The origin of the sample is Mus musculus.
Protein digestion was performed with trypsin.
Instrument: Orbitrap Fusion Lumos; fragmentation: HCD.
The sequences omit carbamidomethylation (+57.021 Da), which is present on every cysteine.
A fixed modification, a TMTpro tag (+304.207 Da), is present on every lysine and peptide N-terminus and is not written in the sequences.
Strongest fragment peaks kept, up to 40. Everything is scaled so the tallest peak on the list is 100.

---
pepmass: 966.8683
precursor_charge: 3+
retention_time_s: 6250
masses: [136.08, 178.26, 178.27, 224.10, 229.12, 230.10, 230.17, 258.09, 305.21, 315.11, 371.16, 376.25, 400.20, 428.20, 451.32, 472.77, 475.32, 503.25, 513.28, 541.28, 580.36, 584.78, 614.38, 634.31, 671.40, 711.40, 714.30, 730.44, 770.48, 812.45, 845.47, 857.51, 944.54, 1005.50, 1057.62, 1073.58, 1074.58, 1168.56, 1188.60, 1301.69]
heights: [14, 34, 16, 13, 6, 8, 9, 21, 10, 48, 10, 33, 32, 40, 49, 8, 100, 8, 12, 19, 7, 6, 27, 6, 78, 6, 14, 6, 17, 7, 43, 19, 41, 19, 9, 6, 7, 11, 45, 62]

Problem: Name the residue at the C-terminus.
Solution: K = lysine.

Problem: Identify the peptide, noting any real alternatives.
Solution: AVPTGDVEDLPCGLLLSSVGYK, 99%

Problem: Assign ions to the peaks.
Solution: imm. Y 136.08, internal VE 229.12, internal PC-CO 230.10, internal PC 258.09, intact tag 305.21, internal PCG 315.11, internal PTGD 371.16, b1 376.25, internal LPCG 428.20, y1 451.32, y6²⁺ 472.77, b2 475.32, internal PCGLL 541.28, y2 614.38, y3 671.40, b5 730.44, y4 770.48, b6 845.47, y5 857.51, b7 944.54, y7 1057.62, b8 1073.58, b8 13C 1074.58, b9 1188.60, b10 1301.69
Apparently also in the isolation window: WGEAGAEYVVESTGVFTTMEK/3 at m/z 967.16, with y2 580.36, y3 711.40, y4 812.45, b7 1005.50, b8 1168.56